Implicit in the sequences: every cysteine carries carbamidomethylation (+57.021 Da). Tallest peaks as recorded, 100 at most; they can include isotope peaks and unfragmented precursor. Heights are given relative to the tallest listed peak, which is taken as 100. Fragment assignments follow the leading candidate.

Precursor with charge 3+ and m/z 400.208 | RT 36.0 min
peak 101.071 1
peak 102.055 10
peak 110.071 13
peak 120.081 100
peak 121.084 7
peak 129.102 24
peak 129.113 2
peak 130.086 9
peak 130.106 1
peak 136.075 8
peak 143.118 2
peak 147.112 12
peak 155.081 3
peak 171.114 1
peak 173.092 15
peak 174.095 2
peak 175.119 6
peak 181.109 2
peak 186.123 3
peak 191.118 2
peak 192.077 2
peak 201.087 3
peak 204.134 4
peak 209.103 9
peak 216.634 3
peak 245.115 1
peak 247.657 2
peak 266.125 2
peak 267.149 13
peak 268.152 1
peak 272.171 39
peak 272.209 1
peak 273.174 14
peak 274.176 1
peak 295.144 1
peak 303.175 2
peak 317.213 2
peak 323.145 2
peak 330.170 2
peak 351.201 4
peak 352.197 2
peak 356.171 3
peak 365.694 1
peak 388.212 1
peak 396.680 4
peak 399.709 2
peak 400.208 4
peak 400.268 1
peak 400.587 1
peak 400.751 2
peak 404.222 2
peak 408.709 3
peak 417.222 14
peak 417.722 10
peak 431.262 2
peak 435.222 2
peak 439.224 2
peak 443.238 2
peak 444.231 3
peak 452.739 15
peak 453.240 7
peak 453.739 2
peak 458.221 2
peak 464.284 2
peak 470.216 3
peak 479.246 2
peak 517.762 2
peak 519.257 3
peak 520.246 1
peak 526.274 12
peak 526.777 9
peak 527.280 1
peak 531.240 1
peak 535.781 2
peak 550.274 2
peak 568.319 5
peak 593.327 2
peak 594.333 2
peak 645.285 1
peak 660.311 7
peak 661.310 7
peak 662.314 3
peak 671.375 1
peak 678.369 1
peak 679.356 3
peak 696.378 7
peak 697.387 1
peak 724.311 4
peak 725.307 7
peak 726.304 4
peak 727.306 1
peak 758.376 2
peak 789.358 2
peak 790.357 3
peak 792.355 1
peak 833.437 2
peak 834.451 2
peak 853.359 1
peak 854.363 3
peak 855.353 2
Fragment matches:
147.112  y1 +K
431.262  y4 +NGI
568.319  y5 +H
696.378  y6 +Q
833.437  y7 +H
417.222  y7^2
452.739  y8^2 +A
526.274  y9^2 +F
295.144  b2 +FF
470.216  b8^2
129.102  y1-H2O
130.086  y1-NH3
679.356  y6-NH3
408.709  y7-NH3^2
444.231  y8-NH3^2
517.762  y9-NH3^2
267.149  a2
400.208  precursor^3
143.118  internal-GI-CO
171.114  internal-GI
181.109  internal-AH-CO
209.103  internal-AH
266.125  internal-HQ
356.171  internal-FAH
101.071  Imm-Q
110.071  Imm-H
120.081  Imm-F
121.084  Imm-F isotope
130.106  y1-H2O isotope
268.152  a2 isotope
417.722  y7^2 isotope
453.240  y8^2 isotope
453.739  y8^2 2nd isotope
526.777  y9^2 isotope
527.280  y9^2 2nd isotope
697.387  y6 isotope
Suggested sequence: FFAHQHNGIK
Match confidence: secure
Mods: none | Chemical formula: C56H79N17O13 | Theoretical neutral mass: 1197.6043 Da | Explained intensity: 58% | Bond coverage: 8 of 9 | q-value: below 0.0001 | Observed mass: 1197.602 Da | Residues whose order the peaks leave open: N7-G8

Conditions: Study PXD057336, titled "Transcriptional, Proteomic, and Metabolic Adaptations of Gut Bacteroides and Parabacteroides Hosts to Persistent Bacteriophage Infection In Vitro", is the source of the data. The proteins underwent trypsin digestion. MS/MS on Orbitrap Exploris 480, fragmentation by HCD.